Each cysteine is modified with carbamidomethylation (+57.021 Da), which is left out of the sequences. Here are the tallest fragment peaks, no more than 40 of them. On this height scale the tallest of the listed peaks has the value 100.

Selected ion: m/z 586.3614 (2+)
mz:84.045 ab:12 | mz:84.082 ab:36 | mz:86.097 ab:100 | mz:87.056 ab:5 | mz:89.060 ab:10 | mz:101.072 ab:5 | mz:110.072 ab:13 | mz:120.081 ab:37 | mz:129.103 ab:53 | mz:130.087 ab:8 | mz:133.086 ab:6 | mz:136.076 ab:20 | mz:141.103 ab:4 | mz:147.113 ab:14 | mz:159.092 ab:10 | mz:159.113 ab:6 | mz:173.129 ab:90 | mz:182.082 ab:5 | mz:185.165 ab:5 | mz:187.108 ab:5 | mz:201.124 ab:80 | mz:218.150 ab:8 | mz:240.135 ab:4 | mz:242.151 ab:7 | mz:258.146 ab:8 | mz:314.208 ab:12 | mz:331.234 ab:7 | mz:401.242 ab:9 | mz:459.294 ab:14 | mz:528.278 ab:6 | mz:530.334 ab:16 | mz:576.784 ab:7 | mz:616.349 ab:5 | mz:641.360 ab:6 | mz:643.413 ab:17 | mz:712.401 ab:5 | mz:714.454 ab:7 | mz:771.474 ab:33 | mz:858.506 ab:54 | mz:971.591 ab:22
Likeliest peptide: SLLSGALAGALAK
ID confidence: probable
Theoretical neutral mass: 1170.6972 Da
Matched intensity: 78%
Bond coverage: 10 of 12
Protein: Mitochondrial coenzyme A transporter SLC25A42 (SLC25A42, Q86VD7)
Location: 36-48
Protein's organism: Homo sapiens
Observed mass: 1170.708 Da
Order not shown by the fragments: S1-L2, G9-A10
Peak identities: 147.113 -> y1; 218.150 -> y2; 331.234 -> y3; 459.294 -> y5; 530.334 -> y6; 643.413 -> y7; 714.454 -> y8; 771.474 -> y9; 858.506 -> y10; 971.591 -> y11; 201.124 -> b2; 314.208 -> b3; 401.242 -> b4; 129.103 -> y1-H2O; 130.087 -> y1-NH3; 173.129 -> a2; 240.135 -> LSG-H2O internal; 242.151 -> GAL internal; 258.146 -> LSG internal; 84.082 -> K-NH3 immonium; 86.097 -> L/I immonium

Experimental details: Species sampled: Homo sapiens. Sample conditions: material: glioblastoma cell line cells. For these spectra the fragmentation method was HCD.